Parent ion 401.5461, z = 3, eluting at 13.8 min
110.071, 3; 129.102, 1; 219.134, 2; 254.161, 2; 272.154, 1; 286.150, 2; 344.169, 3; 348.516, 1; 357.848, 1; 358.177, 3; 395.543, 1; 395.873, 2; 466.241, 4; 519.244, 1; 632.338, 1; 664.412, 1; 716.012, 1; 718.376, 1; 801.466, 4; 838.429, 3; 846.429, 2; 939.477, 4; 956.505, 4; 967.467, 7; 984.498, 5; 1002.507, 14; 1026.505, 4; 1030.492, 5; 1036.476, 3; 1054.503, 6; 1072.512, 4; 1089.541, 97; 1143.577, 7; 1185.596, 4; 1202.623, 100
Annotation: 219.134 = y2 +SL, 632.338 = y5 +QRE, 286.150 = b2 +RE, 984.498 = b7, 838.429 = b6-NH3, 967.467 = b7-NH3, 1054.503 = b8-NH3, 956.505 = a7, 395.543 = p-H2O+++, 395.873 = p-NH3+++, 1202.623 = p
Top candidate: REREQRESL (0.90)
Formula: C47H83N19O18
Theoretical neutral mass: 1201.6163 Da
Backbone bonds with an ion: 3 of 8
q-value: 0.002
From protein: Phosphatidylinositol 3,4,5-trisphosphate-dependent Rac exchanger 1 protein (PREX1, Q8TCU6)
Location: 389-397
Measured neutral mass: 1201.616 Da

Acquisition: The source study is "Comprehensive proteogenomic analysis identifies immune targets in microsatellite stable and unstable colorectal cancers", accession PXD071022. Source organism: Homo sapiens. Experimental condition: material: primary tumor tissue (colon); clinical group: colorectal adenocarcinoma; extract: HLA class I peptides (W6/32 immunoprecipitation). Digestion enzyme: none used. Instrument of acquisition: Orbitrap Ascend.